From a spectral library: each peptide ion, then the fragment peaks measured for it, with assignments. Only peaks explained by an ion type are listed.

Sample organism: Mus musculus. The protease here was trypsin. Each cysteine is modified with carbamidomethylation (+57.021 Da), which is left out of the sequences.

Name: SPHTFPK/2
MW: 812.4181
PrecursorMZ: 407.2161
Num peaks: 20
110.07 82 imm(H)
120.08 9 imm(F)
129.10 100 y1-H2O+
130.09 33 y1-NH3+
147.11 64 y1+
157.10 24 a2+
185.09 17 b2+
226.16 14 y2-H2O+
235.12 9 PH internal
239.11 15 HT internal
244.17 43 y2+
304.14 9 b3-H2O+
306.17 23 y5-H2O++
315.17 66 y5++
363.70 23 y6++
386.18 16 HTF internal
391.23 11 y3+
492.28 15 y4+
552.25 16 b5-H2O+
629.34 22 y5+
Estimated confidence: 0.99